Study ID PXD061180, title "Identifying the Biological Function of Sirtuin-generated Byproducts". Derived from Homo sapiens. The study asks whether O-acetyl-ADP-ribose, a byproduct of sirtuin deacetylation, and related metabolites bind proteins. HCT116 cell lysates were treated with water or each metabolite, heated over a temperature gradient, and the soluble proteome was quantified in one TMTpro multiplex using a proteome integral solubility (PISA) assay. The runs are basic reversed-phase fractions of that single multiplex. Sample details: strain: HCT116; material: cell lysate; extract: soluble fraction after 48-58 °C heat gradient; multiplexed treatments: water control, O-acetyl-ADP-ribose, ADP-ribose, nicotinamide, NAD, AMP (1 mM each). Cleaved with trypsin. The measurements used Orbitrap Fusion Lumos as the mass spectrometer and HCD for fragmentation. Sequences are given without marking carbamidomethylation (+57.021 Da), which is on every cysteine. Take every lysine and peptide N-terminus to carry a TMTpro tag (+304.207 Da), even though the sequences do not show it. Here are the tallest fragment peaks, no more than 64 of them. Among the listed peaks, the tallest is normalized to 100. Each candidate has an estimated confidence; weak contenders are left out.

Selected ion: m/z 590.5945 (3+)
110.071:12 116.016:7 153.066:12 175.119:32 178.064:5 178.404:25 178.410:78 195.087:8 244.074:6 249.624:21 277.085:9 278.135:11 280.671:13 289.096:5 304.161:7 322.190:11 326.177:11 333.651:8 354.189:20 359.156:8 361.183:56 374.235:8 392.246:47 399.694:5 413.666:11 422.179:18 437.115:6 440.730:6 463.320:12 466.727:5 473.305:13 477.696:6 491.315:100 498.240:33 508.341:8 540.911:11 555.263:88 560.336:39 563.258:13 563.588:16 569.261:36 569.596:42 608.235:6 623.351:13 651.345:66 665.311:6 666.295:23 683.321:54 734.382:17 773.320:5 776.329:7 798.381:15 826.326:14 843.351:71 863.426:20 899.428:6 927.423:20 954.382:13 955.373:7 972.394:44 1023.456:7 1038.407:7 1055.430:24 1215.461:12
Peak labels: 175.119 y(1) | 304.161 y(2) | 361.183 y(3) | 498.240 y(4) | 249.624 y(4)++ | 555.263 y(5) | 278.135 y(5)++ | 683.321 y(6) | 843.351 y(7) | 422.179 y(7)++ | 972.394 y(8) | 392.246 b(1) | 491.315 b(2) | 651.345 b(3) | 798.381 b(4) | 927.423 b(5) | 665.311 y(6)-H2O | 666.295 y(6)-NH3 | 333.651 y(6)-NH3++ | 826.326 y(7)-NH3 | 413.666 y(7)-NH3++ | 954.382 y(8)-H2O | 955.373 y(8)-NH3 | 477.696 y(8)-H2O++ | 1055.430 y(9)-CH4SO | 1215.461 y(10)-CH4SO | 473.305 b(2)-H2O | 734.382 b(4)-CH4SO | 863.426 b(5)-CH4SO | 1023.456 b(6)-CH4SO | 463.320 a(2) | 623.351 a(3) | 899.428 a(5) | 569.261 p-CH4SO+++ | 195.087 internal GH | 277.085 internal M[+15.9949]E | 289.096 internal CQ | 437.115 internal CM[+15.9949]E | 110.071 imm H | 569.596 p-CH4SO+++ isotope
Match: SVCM[+15.9949]ECQGHGER, probability 99%
Precursor mass error: +0.1 ppm
Explained intensity: 75%
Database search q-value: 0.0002
Cleavage: one end was not made by the enzyme
Order taken from the database: none